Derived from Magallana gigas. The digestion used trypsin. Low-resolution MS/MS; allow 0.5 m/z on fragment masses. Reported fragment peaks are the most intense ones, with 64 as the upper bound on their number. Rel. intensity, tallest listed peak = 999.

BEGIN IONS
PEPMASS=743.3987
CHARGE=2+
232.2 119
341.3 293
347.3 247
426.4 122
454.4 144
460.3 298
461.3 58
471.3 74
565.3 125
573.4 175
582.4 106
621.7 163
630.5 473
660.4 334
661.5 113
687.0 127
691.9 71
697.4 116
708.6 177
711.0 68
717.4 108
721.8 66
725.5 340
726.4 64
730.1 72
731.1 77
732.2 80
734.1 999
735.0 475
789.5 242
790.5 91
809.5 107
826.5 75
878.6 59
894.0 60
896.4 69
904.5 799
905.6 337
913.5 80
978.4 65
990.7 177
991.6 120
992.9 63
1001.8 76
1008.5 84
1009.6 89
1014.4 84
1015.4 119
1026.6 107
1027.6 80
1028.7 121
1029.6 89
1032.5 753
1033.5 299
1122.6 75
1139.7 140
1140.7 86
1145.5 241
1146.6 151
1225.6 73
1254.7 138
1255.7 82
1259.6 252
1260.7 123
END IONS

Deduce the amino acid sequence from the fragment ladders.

Converting the precursor at m/z 743.3987 (2+) to neutral mass gives 1484.783 Da.

Start at 19.018 (water plus a proton) and follow the y series from the C-terminus:
y2 232.2: +213.2 = a gap that could be G + R, or N + V
y3 347.3: +115.1 = D
y4 460.3: +113.0 = L/I
y5 573.4: +113.1 = L/I
y6 660.4: +87.0 = S
y7 789.5: +129.1 = E
y8 904.5: +115.0 = D
y9 1032.5: +128.0 = K/Q
y10 1145.5: +113.0 = L/I
y11 1259.6: +114.1 = N
End of the y ladder to MH+: 226.2 = a gap that could be E + P, or L/I + L/I

b ions read from the N-terminal end; the starting point is a proton (1.007):
b? 341.3: +340.3 = a gap that this step does not resolve
b? 454.4: +113.1 = L/I
b? 582.4: +128.0 = K/Q
b? 697.4: +115.0 = D
b? 826.5: +129.1 = E
b? 913.5: +87.0 = S
b? 1026.6: +113.1 = L/I
b? 1139.7: +113.1 = L/I
b? 1254.7: +115.0 = D
From: last b ion; to: whole peptide (MH+ - H2O); difference: 213.1 = a gap that could be G + R, or N + V

Combined: [226.2]NL(K/Q)DESLLD[213.2]. These steps give only the mass of each gap. Any L could be I.

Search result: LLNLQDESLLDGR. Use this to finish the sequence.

Gap 226.2 -> LL (226.168)
Gap 213.2 -> GR (213.123)
The peptide's calculated mass is 1484.783 Da.

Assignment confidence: almost certain
Ions assigned:
  232.2 y2
  347.3 y3
  460.3 y4
  573.4 y5
  660.4 y6
  789.5 y7
  904.5 y8
  1032.5 y9
  1145.5 y10
  1259.6 y11
  630.5 y11 2+
  687.0 y12 2+
  341.3 b3
  454.4 b4
  582.4 b5
  697.4 b6
  826.5 b7
  913.5 b8
  1026.6 b9
  1139.7 b10
  1254.7 b11
  565.3 b5-NH3
  809.5 b7-NH3
  896.4 b8-NH3
  1008.5 b9-H2O
  1009.6 b9-NH3
  1122.6 b10-NH3
  426.4 a4
  734.1 p-H2O 2+
  461.3 y4 M+1
  661.5 y6 M+1
  790.5 y7 M+1
  905.6 y8 M+1
  1027.6 b9 M+1
  1033.5 y9 M+1
  1140.7 b10 M+1
  1146.6 y10 M+1
  1255.7 b11 M+1
  1260.7 y11 M+1